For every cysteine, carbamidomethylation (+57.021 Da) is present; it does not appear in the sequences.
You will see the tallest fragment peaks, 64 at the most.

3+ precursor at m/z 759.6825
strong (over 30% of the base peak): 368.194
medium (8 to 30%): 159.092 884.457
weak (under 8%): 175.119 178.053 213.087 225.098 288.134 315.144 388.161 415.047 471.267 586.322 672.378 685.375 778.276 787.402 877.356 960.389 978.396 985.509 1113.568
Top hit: SHYTCEVTWQTPDGNQVVR (0.99)
Formula: C97H145N29O33S | Share of listed intensity explained: 34% | Backbone bonds with an ion: 11 of 18 | Source protein: V-set and immunoglobulin domain-containing protein 4 (VSIG4, Q9Y279) | Location: 109-127 | Order not fixed by the main ion series: S1-H2, T4-E6, G14-V18
Marked peaks: {"y1": 175.119, "y6": 672.378, "y7": 787.402, "y8": 884.457, "y9": 985.509, "y10": 1113.568, "b2": 225.098, "b3": 388.161, "b6": 778.276, "b7": 877.356, "b8": 978.396, "b8-18": 960.389, "imm W": 159.092}

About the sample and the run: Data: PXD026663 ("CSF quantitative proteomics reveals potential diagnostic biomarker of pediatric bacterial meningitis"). Sample organism: Homo sapiens. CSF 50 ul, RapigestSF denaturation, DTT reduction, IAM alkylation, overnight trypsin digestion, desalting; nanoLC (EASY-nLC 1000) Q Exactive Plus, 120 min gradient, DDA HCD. Conditions of this sample: material: cerebrospinal fluid. The protein sample was treated with trypsin for digestion. The peak lists were processed by MaxQuant, which moves fragments of known charge to their 1+ m/z.